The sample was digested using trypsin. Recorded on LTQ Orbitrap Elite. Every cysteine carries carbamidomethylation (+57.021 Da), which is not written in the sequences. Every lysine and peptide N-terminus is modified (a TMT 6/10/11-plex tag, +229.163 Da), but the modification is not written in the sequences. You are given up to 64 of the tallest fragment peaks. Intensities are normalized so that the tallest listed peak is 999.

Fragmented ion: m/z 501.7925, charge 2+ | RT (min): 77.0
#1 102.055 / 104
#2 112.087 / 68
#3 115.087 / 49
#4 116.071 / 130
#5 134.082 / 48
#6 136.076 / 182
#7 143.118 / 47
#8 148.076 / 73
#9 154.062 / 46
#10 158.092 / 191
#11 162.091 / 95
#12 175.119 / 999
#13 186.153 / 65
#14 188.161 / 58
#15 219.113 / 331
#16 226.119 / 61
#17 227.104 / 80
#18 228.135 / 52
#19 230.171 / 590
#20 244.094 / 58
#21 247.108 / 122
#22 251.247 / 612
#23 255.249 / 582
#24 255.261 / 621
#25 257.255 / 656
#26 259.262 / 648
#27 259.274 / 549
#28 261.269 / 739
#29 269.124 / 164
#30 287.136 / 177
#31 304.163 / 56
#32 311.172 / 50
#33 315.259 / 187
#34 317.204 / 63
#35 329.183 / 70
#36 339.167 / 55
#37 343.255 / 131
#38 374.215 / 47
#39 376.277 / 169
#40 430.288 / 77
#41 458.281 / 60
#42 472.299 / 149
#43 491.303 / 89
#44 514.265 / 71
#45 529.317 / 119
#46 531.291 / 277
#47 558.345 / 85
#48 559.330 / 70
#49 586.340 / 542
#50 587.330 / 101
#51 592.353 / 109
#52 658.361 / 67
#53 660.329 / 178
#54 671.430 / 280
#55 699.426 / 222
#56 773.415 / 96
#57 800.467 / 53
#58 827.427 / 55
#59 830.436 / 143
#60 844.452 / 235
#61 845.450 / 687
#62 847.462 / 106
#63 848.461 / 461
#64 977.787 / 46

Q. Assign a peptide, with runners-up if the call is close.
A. LEGGLER, very strong

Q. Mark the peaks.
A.
m/z 175.12: y1 +R
m/z 304.16: y2 +E
m/z 531.29: y5 +GGL
m/z 660.33: y6 +E
m/z 343.26: b1 +L
m/z 472.30: b2 +E
m/z 529.32: b3 +G
m/z 586.34: b4 +G
m/z 699.43: b5 +L
m/z 158.09: y1-17
m/z 287.14: y2-17
m/z 514.27: y5-17
m/z 315.26: a1
m/z 558.35: a4
m/z 671.43: a5
m/z 228.14: int. GGL
m/z 244.09: int. EGG
m/z 102.06: imm. E
m/z 112.09: imm. R-17
m/z 230.17: cleaved tag

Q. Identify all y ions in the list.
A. y1, y2, y5 and y6.

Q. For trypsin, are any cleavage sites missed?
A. No missed cleavages.

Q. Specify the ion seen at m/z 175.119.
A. m/z 175.119 is due to y1, that is, the last residue (R), charge 1+.